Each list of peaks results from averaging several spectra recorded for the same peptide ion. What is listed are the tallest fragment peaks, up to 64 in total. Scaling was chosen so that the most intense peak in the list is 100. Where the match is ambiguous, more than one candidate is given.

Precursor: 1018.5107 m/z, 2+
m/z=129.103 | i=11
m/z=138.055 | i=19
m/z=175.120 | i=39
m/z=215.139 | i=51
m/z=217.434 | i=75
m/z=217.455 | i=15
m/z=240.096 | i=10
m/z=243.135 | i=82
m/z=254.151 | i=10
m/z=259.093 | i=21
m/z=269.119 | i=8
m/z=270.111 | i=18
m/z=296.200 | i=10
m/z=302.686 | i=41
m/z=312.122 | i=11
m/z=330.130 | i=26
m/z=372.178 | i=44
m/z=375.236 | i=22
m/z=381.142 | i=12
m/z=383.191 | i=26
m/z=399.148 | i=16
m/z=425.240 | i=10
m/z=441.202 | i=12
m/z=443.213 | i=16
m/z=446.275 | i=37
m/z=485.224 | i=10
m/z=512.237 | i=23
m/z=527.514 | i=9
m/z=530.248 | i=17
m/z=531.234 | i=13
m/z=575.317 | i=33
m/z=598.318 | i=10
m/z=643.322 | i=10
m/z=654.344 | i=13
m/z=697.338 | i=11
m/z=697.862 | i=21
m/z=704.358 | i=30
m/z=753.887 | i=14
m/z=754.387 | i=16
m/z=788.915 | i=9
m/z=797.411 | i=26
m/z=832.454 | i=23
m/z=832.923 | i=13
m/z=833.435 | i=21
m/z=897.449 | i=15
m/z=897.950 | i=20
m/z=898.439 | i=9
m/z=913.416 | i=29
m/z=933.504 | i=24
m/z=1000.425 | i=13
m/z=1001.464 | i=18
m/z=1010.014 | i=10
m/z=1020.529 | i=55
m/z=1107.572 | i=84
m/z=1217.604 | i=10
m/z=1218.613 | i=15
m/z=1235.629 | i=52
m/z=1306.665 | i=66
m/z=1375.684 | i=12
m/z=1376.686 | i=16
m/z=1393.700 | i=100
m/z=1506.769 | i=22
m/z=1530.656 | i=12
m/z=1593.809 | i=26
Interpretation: LEEASLSAQSSTKEEASLR [0.99]
Modifications: none | Calculated monoisotopic mass: 2035.0069 Da | Cleavages seen: 16 of 18
Peak identities: 175.120 -> y1, 215.139 -> a2, 243.135 -> b2, 259.093 -> internal EE, 312.122 -> internal EEA-H2O, 330.130 -> internal EEA, 372.178 -> b3, 375.236 -> y3, 443.213 -> b4, 446.275 -> y4, 512.237 -> b5-H2O, 530.248 -> b5, 575.317 -> y5, 704.358 -> y6, 753.887 -> y14++, 754.387 -> y14++ 13C, 797.411 -> y15++, 832.454 -> y7, 832.923 -> y16++, 833.435 -> y16++ 13C, 897.449 -> y17++, 897.950 -> y17++ 13C, 898.439 -> y17++ 13C2, 933.504 -> y8, 1010.014 -> parent-NH3++, 1020.529 -> y9, 1107.572 -> y10, 1217.604 -> y11-H2O, 1218.613 -> y11-NH3, 1235.629 -> y11, 1306.665 -> y12, 1375.684 -> y13-H2O, 1376.686 -> y13-NH3, 1393.700 -> y13, 1506.769 -> y14, 1593.809 -> y15

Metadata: The material is from Escherichia coli. Fragmentation | HCD.